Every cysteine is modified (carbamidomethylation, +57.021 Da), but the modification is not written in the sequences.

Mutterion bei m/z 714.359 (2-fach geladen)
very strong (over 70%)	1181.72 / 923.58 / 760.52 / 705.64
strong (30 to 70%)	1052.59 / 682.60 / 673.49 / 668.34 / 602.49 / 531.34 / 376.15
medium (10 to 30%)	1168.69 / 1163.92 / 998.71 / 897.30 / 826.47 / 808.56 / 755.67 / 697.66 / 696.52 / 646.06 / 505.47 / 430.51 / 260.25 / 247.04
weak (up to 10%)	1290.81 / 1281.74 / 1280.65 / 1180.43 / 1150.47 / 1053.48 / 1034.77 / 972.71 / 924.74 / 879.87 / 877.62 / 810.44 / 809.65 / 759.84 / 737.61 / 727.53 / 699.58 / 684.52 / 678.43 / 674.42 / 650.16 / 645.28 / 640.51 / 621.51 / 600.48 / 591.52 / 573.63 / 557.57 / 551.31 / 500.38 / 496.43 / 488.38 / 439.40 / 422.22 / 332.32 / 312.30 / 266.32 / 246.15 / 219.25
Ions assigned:
mz,ion
260.25,y2
430.51,y4
531.34,y5
602.49,y6
673.49,y7
760.52,y8
923.58,y9
1052.59,y10
1181.72,y11
591.52,y11^2
1280.65,y12
247.04,b2
376.15,b3
505.47,b4
668.34,b5
826.47,b7
897.30,b8
998.71,b9
1168.69,b11
1034.77,y10-H2O
808.56,b7-H2O
1150.47,b11-H2O
219.25,a2
705.64,p-H2O^2
674.42,y7 isotope
809.65,b7-H2O isotope
924.74,y9 isotope
1053.48,y10 isotope
Possible identities:
- M(ox)VEEYSAATGILK | 99%
Formula: C62H102N14O22S; Calculated monoisotopic mass: 1426.7014 Da; Share of listed intensity explained: 77%; Backbone bonds with an ion: 10 of 12; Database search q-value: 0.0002; Observed mass: 1426.703 Da

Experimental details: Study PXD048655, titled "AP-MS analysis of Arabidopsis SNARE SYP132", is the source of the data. Taxon: Arabidopsis thaliana. The proteins underwent trypsin digestion. Setup: LTQ Orbitrap Elite, CID. Fragment masses are of low resolution, good to about 0.5 m/z.